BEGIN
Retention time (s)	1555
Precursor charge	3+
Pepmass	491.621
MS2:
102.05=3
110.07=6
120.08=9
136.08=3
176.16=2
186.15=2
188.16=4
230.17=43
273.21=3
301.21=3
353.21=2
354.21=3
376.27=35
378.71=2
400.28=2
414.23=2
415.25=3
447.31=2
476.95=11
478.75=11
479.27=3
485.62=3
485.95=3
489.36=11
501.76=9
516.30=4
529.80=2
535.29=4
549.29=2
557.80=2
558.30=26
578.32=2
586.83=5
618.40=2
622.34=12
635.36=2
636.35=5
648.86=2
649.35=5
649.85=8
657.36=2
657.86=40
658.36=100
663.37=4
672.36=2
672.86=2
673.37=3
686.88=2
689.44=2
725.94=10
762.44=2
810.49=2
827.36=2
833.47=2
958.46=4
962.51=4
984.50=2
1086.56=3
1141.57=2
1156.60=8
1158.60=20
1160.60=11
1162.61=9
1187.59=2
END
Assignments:
| m/z | ion |
|---|---|
| 376.27 | y1 |
| 489.36 | y2 |
| 810.49 | y5 |
| 529.80 | y7²⁺ |
| 586.83 | y8²⁺ |
| 301.21 | b1 |
| 415.25 | b2 |
| 516.30 | b3 |
| 663.37 | b4 |
| 762.44 | b5 |
| 833.47 | b6 |
| 984.50 | b7 |
| 578.32 | y8-NH3²⁺ |
| 273.21 | a1 |
| 485.62 | prec-H2O³⁺ |
| 485.95 | prec-NH3³⁺ |
| 120.08 | imm. F |
| 230.17 | cleaved tag |
Proposed peptide: [+229.1629]-ANTFVAELK[+229.1629] and a sodium ion in place of a proton (+21.982 Da), position not fixed by the fragments
Estimated confidence: 90%
Protein: Malate dehydrogenase (MDH2, E1BVT3)
Protein positions: 176-184

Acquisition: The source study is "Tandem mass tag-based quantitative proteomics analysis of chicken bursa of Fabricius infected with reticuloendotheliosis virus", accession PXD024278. Sample: Gallus gallus. Proteins were digested with trypsin. Instrument and fragmentation method: Q Exactive Plus, HCD.